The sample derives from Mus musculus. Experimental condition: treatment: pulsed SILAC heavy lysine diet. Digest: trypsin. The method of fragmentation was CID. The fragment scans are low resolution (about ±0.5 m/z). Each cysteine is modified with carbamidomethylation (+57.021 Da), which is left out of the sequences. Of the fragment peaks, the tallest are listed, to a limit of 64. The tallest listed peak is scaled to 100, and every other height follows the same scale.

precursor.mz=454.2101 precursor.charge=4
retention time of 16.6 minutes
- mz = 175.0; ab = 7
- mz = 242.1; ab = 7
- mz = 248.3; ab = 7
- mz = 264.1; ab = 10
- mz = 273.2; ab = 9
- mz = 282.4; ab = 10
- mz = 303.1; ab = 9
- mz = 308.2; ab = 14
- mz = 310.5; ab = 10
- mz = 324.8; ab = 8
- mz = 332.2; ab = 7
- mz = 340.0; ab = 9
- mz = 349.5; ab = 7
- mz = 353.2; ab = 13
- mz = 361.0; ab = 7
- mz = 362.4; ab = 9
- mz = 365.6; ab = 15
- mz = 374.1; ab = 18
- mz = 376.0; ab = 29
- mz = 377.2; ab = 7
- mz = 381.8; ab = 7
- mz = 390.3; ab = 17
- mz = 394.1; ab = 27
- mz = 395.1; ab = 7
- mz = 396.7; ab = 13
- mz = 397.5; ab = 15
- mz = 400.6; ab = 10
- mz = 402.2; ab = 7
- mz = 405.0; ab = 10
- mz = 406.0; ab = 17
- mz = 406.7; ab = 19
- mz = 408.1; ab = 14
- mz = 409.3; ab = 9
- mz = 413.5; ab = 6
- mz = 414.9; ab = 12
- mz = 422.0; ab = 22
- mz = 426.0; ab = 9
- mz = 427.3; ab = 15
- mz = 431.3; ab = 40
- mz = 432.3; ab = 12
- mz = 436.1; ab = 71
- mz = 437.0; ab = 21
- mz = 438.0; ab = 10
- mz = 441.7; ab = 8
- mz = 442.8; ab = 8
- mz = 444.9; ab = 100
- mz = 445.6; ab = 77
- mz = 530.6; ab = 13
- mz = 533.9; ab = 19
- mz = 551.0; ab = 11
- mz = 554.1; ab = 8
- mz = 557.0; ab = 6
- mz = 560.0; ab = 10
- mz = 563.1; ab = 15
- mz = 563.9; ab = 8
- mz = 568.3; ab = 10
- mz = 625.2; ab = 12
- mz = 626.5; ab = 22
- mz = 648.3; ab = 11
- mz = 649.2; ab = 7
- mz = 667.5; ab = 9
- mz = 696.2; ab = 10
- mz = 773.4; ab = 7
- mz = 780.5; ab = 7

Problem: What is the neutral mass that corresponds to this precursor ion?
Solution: Evaluating 4 × (m/z − 1.00728) gives 1812.811 Da.

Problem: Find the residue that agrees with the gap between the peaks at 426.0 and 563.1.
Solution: Difference 137.1, in line with histidine (H) (residue mass 137.1).

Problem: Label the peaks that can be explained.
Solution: y3 431.3; y12(2+) 626.5; y10(2+) 533.9; b6 563.1; b5-H2O 408.1; y5 625.2; y3 isotope 432.3; y4 568.3; y6 696.2; b3-H2O 264.1; y2 303.1; b5 426.0; b6 isotope 563.9; y1 175.0

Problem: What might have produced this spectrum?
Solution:
#1 HSGSGHGQGQGQAGHQQR, probability 0.99

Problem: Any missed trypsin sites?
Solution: Zero missed sites.